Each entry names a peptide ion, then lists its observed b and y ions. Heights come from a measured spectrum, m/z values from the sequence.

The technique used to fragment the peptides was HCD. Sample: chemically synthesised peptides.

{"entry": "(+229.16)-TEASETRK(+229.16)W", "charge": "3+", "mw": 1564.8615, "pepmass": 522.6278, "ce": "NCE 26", "ions": [[205.097, 1, "y1"], [331.218, 1, "b1"], [410.256, 100, "y4²⁺"], [460.260, 9, "b2"], [502.764, 4, "b7²⁺"], [518.293, 2, "y6²⁺"], [531.298, 5, "b3"], [553.811, 11, "y7²⁺"], [562.355, 7, "y2"], [618.330, 9, "b4"], [747.372, 56, "b5"]]}

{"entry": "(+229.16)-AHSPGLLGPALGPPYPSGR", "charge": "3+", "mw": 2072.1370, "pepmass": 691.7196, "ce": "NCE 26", "ions": [[175.119, 2, "y1"], [301.207, 1, "b1"], [338.674, 2, "y6²⁺"], [340.190, 16, "b5²⁺"], [387.201, 47, "y7²⁺"], [396.732, 40, "b6²⁺"], [415.711, 3, "y8²⁺"], [416.225, 14, "y4"], [438.266, 7, "b2"], [453.274, 34, "b7²⁺"], [472.253, 2, "y9²⁺"], [481.785, 55, "b8²⁺"], [525.298, 14, "b3"], [530.311, 15, "b9²⁺"], [556.298, 31, "y11²⁺"], [565.830, 100, "b10²⁺"], [579.289, 2, "y5"], [584.809, 13, "y12²⁺"], [622.372, 29, "b11²⁺"], [641.351, 3, "y13²⁺"], [650.882, 33, "b12²⁺"], [676.341, 15, "y6"], [679.372, 7, "b5"], [699.409, 2, "b13²⁺"], [773.394, 69, "y7"], [774.930, 4, "y16²⁺"], [792.457, 21, "b6"], [818.446, 1, "y17²⁺"], [829.467, 3, "b15²⁺"], [830.416, 96, "y8"], [905.541, 28, "b7"], [943.500, 21, "y9"], [962.562, 33, "b8"], [1014.537, 8, "y10"], [1111.589, 22, "y11"], [1130.652, 3, "b10"], [1168.611, 25, "y12"], [1243.736, 4, "b11"], [1281.695, 4, "y13"], [1300.757, 12, "b12"]]}

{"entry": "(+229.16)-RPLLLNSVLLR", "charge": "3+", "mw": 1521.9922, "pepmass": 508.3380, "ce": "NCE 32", "ions": [[175.119, 72, "y1"], [193.639, 9, "b1²⁺"], [288.203, 7, "y2"], [298.708, 7, "b3²⁺"], [351.219, 1, "y6²⁺"], [355.250, 15, "b4²⁺"], [386.271, 5, "b1"], [401.287, 21, "y3"], [411.792, 22, "b5²⁺"], [468.813, 19, "b6²⁺"], [500.355, 17, "y4"], [512.329, 51, "b7²⁺"], [561.863, 86, "b8²⁺"], [569.371, 5, "y10²⁺"], [587.388, 34, "y5"], [596.408, 4, "b3"], [618.406, 100, "b9²⁺"], [674.948, 33, "b10²⁺"], [701.430, 65, "y6"], [709.492, 5, "b4"], [814.515, 27, "y7"], [822.576, 3, "b5"], [927.599, 8, "y8"], [936.619, 2, "b6"], [1023.651, 4, "b7"], [1122.720, 6, "b8"], [1137.735, 7, "y10"], [1235.804, 5, "b9"]]}

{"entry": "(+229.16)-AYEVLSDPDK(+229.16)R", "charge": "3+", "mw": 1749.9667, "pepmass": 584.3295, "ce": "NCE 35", "ions": [[175.119, 4, "y1"], [266.692, 100, "y2²⁺"], [301.207, 6, "b1"], [372.732, 86, "y4²⁺"], [464.271, 3, "b2"], [532.377, 2, "y2"], [579.838, 1, "y8²⁺"], [593.313, 13, "b3"], [692.382, 12, "b4"], [725.891, 1, "y10²⁺"], [744.457, 2, "y4"], [788.935, 2, "b10²⁺"], [805.466, 6, "b5"], [892.498, 3, "b6"], [1007.525, 25, "b7"], [1219.604, 2, "b9"]]}

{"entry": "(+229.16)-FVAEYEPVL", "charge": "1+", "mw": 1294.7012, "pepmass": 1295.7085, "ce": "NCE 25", "ions": [[328.223, 4, "y3"], [377.239, 4, "b1"], [476.307, 11, "b2"], [547.344, 8, "b3"], [676.387, 24, "b4"], [839.450, 28, "b5"], [968.493, 100, "b6"], [1065.545, 4, "b7"], [1164.614, 16, "b8"]]}

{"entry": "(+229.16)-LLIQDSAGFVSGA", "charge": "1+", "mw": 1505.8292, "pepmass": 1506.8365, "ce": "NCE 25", "ions": [[343.254, 11, "b1"], [456.338, 21, "b2"], [569.422, 32, "b3"], [697.481, 32, "b4"], [812.508, 89, "b5"], [899.540, 26, "b6"], [938.421, 8, "y10"], [970.577, 47, "b7"], [1027.599, 33, "b8"], [1174.667, 66, "b9"], [1273.735, 100, "b10"], [1360.767, 43, "b11"], [1417.789, 12, "b12"]]}

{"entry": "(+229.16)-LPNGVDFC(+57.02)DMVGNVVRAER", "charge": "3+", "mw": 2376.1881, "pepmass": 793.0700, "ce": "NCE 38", "ions": [[175.119, 39, "y1"], [304.162, 3, "y2"], [343.254, 100, "b1"], [375.199, 8, "y3"], [440.307, 2, "b2"], [500.288, 5, "y9²⁺"], [554.350, 7, "b3"], [565.809, 43, "y10²⁺"], [611.371, 11, "b4"], [623.322, 4, "y11²⁺"], [703.337, 3, "y12²⁺"], [710.440, 13, "b5"], [729.437, 2, "y6"], [776.872, 50, "y13²⁺"], [825.467, 33, "b6"], [834.385, 5, "y14²⁺"], [900.501, 4, "y8"], [912.430, 6, "y16²⁺"], [969.451, 6, "y17²⁺"], [1017.978, 50, "y18²⁺"], [1130.610, 5, "y10"], [1132.566, 3, "b8"], [1247.593, 8, "b9"], [1378.633, 4, "b10"]]}